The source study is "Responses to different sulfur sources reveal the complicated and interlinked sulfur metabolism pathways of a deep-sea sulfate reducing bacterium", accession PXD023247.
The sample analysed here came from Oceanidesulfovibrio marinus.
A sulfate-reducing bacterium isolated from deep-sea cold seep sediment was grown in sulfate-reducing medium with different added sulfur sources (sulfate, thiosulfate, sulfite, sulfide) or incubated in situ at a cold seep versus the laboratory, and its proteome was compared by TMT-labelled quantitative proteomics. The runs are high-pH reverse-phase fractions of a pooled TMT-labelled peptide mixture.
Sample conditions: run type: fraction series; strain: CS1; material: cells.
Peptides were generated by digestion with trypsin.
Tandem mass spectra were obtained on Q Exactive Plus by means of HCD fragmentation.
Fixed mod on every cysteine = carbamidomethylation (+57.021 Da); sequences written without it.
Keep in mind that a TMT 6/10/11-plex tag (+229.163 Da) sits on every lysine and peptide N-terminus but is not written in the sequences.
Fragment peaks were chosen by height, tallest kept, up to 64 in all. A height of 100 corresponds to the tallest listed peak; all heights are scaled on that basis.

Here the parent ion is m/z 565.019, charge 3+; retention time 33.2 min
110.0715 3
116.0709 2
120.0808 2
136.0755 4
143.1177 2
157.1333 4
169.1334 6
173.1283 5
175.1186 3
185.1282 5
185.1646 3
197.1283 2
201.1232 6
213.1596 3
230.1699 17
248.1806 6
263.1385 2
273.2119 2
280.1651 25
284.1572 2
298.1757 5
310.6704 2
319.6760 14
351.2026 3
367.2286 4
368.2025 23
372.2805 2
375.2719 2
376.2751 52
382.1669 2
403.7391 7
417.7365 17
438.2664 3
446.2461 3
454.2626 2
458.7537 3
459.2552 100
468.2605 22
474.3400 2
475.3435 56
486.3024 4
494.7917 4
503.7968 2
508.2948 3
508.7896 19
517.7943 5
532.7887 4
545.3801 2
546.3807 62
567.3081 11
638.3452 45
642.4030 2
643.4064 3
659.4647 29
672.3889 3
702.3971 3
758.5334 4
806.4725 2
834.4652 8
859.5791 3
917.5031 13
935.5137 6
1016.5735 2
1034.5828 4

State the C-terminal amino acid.
Lysine, i.e. K.

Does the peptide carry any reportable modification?
Negative.

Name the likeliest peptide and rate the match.
HAEAPVTVLAVK
Confidence: 0.99

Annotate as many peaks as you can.
376.2751 y1, 475.3435 y2, 546.3807 y3, 659.4647 y4, 758.5334 y5, 859.5791 y6, 367.2286 b1, 438.2664 b2, 567.3081 b3, 284.1572 b3²⁺, 638.3452 b4, 319.6760 b4²⁺, 368.2025 b5²⁺, 834.4652 b6, 417.7365 b6²⁺, 935.5137 b7, 468.2605 b7²⁺, 1034.5828 b8, 517.7943 b8²⁺, 310.6704 b4-H2O²⁺, 917.5031 b7-H2O, 459.2552 b7-H2O²⁺, 1016.5735 b8-H2O, 508.7896 b8-H2O²⁺, 806.4725 a6, 157.1333 internal-LA-CO, 169.1334 internal-PV-CO, 173.1283 internal-VT-CO, 185.1282 internal-LA, 185.1646 internal-VL-CO, 197.1283 internal-PV, 201.1232 internal-VT, 213.1596 internal-VL, 280.1651 internal-PVT-H2O, 298.1757 internal-PVT, 110.0715 H immonium, 230.1699 intact tag